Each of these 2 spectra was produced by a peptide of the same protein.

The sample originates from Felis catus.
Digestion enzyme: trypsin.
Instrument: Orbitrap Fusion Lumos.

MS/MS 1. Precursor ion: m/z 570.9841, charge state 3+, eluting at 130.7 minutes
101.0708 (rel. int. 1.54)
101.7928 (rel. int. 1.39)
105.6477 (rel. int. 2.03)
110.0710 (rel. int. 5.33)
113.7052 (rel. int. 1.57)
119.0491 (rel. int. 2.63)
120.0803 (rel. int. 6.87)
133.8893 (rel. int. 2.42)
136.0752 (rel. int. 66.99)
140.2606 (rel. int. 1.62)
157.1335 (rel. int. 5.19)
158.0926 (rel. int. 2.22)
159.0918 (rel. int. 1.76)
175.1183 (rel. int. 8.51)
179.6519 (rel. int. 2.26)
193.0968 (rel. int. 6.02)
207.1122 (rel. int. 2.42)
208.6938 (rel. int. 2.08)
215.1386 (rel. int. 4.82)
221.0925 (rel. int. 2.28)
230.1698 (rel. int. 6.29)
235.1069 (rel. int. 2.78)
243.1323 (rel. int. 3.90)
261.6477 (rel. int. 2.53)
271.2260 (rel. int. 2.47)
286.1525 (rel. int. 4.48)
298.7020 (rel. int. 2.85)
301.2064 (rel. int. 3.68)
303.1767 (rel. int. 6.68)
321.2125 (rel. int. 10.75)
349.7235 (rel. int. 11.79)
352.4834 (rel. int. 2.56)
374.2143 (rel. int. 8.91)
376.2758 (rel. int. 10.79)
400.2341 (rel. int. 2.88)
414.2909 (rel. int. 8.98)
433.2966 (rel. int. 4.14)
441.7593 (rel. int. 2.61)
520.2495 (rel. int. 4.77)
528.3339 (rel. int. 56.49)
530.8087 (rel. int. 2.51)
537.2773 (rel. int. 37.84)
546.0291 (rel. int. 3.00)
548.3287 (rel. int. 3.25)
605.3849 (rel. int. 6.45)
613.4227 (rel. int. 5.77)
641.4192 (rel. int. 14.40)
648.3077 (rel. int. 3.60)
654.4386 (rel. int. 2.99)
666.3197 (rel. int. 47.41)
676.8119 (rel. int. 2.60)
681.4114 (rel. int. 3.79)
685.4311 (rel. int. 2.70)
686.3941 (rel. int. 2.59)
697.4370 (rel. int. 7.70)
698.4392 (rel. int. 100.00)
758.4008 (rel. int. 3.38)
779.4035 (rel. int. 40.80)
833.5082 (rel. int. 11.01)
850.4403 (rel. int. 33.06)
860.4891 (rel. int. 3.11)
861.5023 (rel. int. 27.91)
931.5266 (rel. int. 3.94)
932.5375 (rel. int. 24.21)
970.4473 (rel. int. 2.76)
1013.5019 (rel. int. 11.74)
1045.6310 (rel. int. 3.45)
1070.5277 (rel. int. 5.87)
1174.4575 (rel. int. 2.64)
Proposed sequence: [TMT6plex]-ALNLGYALEYAQR
ID confidence: 0.99
Close rivals: none in contention
Assigned peaks:
- b5+, 698.4392
- immonium Y, 136.0752
- b3+, 528.3339
- y5+, 666.3197
- y6+, 779.4035
- y4+, 537.2773
- y7+, 850.4403
- b6+, 861.5023
- b7+, 932.5375
- b4+, 641.4192
- y8+, 1013.5019
- a6+, 833.5082
- b2+, 414.2909
- y3+, 374.2143
- y1+, 175.1183
- y2+, 303.1767
- tag ion, 230.1698
- int(GY-CO), 193.0968
- y9+, 1070.5277
- a4+, 613.4227
- int(LE-CO), 215.1386
- y4-NH3+, 520.2495
- y2-NH3+, 286.1525
- int(LE), 243.1323
- b5-NH3+, 681.4114
- b1+, 301.2064
- y5-H2O+, 648.3077
- b8+, 1045.6310
- int(YA), 235.1069
- int(YA-CO), 207.1122
- int(GY), 221.0925
- y1-NH3+, 158.0926
- immonium Q, 101.0708

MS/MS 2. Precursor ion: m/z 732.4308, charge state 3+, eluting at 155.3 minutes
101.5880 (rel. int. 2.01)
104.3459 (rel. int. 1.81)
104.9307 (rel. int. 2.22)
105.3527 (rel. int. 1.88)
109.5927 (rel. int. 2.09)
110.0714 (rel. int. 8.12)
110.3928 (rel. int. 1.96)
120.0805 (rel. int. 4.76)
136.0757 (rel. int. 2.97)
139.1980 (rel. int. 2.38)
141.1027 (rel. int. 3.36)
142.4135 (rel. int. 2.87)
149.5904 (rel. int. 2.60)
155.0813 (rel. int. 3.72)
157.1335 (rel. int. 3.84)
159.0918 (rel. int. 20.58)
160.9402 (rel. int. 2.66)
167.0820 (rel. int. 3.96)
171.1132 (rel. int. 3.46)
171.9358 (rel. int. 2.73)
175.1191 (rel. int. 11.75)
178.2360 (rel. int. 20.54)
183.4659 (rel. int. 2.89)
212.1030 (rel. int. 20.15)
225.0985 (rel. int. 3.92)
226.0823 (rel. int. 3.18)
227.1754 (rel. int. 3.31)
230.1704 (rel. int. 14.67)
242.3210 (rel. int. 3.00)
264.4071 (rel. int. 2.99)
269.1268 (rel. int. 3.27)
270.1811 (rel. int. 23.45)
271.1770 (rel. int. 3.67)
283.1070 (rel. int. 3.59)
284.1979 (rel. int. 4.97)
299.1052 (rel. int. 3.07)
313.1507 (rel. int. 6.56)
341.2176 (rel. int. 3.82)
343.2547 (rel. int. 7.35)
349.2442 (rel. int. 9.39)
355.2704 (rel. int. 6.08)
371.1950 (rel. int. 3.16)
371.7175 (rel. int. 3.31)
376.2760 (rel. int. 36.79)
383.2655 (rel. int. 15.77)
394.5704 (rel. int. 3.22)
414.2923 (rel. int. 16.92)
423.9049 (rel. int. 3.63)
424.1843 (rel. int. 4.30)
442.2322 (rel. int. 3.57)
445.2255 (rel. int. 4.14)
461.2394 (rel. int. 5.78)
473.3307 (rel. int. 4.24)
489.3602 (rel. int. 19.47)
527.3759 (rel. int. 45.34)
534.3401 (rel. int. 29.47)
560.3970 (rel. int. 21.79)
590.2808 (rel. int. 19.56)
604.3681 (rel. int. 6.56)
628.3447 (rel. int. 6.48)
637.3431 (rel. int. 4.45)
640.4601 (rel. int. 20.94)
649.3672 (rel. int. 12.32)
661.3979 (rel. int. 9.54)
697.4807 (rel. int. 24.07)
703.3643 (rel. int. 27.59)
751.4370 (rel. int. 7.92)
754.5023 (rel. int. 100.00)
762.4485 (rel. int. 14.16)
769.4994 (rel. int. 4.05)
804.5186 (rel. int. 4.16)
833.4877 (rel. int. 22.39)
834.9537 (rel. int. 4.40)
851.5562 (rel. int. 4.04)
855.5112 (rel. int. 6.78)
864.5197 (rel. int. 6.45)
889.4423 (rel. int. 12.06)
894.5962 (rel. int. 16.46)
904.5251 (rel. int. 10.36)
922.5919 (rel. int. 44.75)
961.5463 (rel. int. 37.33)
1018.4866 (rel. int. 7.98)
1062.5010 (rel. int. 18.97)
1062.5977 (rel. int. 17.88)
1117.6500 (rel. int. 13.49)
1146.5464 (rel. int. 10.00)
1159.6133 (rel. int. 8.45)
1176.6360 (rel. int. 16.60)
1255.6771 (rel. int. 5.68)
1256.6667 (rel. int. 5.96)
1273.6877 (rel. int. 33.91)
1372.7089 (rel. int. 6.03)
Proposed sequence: [TMT6plex]-LALLGGPAPNTGAALDFVLR
ID confidence: 0.99
Close rivals: none in contention
Assigned peaks:
- b6+, 754.5023
- b3+, 527.3759
- b8+, 922.5919
- y9+, 961.5463
- y12+, 1273.6877
- y4+, 534.3401
- b5+, 697.4807
- y7+, 833.4877
- b4+, 640.4601
- int(PN), 212.1030
- y10+, 1062.5977
- b2+, 414.2923
- y11+, 1176.6360
- a8+, 894.5962
- tag ion, 230.1704
- y6+, 762.4485
- y5+, 649.3672
- y1+, 175.1191
- y8+, 904.5251
- y11-NH3+, 1159.6133
- b1+, 343.2547
- int(PNT), 313.1507
- y12-H2O++, 628.3447
- y12-NH3+, 1256.6667
- y12-H2O+, 1255.6771
- int(LLG), 284.1979
- immonium F, 120.0805
- y12++, 637.3431
- y17++, 834.9537
- b7+, 851.5562
- int(LLGG), 341.2176
- int(GP), 155.0813
- y2-NH3+, 271.1770
- int(LG), 171.1132
- int(LL), 227.1754
- int(AALD), 371.1950
Another precursor seems to contribute: [TMT6plex]-AC[Carbamidomethyl]ELWEQILWDHPTDMLALK[TMT6plex]/4 at m/z 732.64, with y1+ 376.2760, b2+ 461.2394, y2+ 489.3602, y3+ 560.3970, b3+ 590.2808, b4+ 703.3643, y5+ 804.5186, b5+ 889.4423, b6+ 1018.4866, y8+ 1117.6500, b7+ 1146.5464, b9+ 1372.7089

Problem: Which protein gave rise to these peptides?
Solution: Collagen type VI alpha 3 chain (COL6A3, A0ABI7X184).